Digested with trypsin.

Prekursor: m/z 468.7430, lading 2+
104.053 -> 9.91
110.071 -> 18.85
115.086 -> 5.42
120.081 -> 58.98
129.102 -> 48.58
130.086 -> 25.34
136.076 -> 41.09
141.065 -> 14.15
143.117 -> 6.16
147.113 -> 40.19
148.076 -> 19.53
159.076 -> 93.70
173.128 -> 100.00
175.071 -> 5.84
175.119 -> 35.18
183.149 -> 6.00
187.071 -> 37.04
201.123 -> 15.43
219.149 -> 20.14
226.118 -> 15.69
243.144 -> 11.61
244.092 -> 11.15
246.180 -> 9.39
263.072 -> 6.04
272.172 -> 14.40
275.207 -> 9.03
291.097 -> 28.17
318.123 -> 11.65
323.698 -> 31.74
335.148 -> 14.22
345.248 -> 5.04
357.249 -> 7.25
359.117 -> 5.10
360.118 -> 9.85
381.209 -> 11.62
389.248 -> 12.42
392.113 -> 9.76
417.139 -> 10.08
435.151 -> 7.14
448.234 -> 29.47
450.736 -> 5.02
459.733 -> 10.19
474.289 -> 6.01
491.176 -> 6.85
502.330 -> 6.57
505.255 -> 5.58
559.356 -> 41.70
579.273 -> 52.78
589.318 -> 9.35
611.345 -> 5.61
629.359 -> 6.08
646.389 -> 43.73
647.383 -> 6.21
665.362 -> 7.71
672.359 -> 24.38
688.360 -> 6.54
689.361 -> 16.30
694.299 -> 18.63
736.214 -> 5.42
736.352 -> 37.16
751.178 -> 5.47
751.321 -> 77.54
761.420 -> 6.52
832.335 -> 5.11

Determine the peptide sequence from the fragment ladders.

The precursor at m/z 468.7430, charge 2+, has a neutral mass of 935.471 Da.

We read the y series from the C-terminus, starting from water plus a proton (19.018):
y1 147.113: +128.095 = K
y2 275.207: +128.094 = K
y3 389.248: +114.041 = N
y4 502.330: +113.082 = L/I
y5 559.356: +57.026 = G
y6 646.389: +87.033 = S
y7 761.420: +115.031 = D
How far from the last y ion to MH+? 175.06 = F with the terminal +27.99

b series, N-terminal residue first, counted from a proton (1.007):
b 291.097: +290.090 = a gap, not read here
b 435.151: +144.054 = a gap that may be G + S (this step gives no order)

Record: peptide [+27.9949]-FDSGLNKK, matched; mass 935.471 Da, calculated. These steps cannot tell L from I.

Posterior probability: 0.90
Annotation: imm(F) (120.081), y1-H2O (129.102), y1-NH3 (130.086), y1 (147.113), a1 (148.076), y2 (275.207), b2 (291.097), y6(2+) (323.698), b3-H2O (360.118), y7(2+) (381.209), y3 (389.248), b4-H2O (417.139), b4 (435.151), precursor-H2O(2+) (459.733), y4 (502.330), y5 (559.356), y6-NH3 (629.359), y6 (646.389), y7 (761.420)